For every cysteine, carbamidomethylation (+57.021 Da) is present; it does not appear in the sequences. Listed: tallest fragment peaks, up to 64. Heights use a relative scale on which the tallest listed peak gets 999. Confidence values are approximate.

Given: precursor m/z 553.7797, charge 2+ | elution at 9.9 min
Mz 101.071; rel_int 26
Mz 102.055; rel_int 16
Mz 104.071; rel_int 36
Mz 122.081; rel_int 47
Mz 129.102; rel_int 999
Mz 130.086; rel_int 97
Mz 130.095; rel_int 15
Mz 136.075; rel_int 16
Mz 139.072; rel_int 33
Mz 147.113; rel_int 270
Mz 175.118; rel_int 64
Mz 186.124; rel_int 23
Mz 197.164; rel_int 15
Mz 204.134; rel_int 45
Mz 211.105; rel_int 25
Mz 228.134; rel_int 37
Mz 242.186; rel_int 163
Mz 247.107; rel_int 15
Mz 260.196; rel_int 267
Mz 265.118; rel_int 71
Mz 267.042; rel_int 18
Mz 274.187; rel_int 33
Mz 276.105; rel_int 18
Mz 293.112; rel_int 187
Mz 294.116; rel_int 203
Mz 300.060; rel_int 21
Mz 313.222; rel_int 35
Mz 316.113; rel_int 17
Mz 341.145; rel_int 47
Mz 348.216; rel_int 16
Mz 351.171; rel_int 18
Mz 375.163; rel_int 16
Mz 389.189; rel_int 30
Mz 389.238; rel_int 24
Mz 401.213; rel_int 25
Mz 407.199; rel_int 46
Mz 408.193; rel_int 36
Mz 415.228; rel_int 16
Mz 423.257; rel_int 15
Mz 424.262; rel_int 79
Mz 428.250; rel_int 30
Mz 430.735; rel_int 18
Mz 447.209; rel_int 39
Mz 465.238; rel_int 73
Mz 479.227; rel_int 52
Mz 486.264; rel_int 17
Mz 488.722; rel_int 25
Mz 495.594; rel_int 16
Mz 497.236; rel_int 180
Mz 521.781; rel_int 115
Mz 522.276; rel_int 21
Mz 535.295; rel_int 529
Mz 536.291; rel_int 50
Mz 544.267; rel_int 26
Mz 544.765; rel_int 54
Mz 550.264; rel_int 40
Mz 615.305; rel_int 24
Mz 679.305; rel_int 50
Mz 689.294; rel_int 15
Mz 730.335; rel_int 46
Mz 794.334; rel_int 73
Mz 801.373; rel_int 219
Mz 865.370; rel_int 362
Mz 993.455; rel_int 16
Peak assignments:
* 147.113 = y1 +K
* 204.134 = y2 +G
* 351.171 = y3 +M[Oxidation]
* 408.193 = y4 +G
* 479.227 = y5 +A
* 550.264 = y6 +A
* 679.305 = y7 +E
* 794.334 = y8 +D
* 865.370 = y9 +A
* 993.455 = y10 +K
* 497.236 = y10^2
* 242.186 = b2 +LK
* 313.222 = b3 +A
* 428.250 = b4 +D
* 129.102 = y1-18
* 130.086 = y1-17
* 186.124 = y2-18
* 415.228 = y5-64
* 486.264 = y6-64
* 615.305 = y7-64
* 730.335 = y8-64
* 801.373 = y9-64
* 465.238 = y10-64^2
* 488.722 = y10-17^2
* 521.781 = precursor-64^2
* 316.113 = internal ADE
* 102.055 = immonium E
Best match: LKADEAAGM[Oxidation]GK
Conf.: 99%
PTMs: oxidation on M9
Molecular formula: C45H79N13O17S
Theoretical neutral mass: 1105.5438 Da
Mass error: +1.0 ppm
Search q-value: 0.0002
Organism: Marchantia polymorpha
Precursor neutral mass: 1105.545 Da
Residues the ladder does not order: none

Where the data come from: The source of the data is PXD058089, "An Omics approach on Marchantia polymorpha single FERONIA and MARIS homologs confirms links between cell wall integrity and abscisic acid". Organism: Marchantia polymorpha. Sample conditions: run type: fraction series; material: thallus with rhizoids; pooled conditions: Tak-1, Tak-2, Mpfer-1, Mpmri-1; extract: strong cation exchange fractionation; fraction: SCX fraction 6. The proteins had been digested by trypsin. Spectra from Q Exactive Plus, fragmentation method HCD.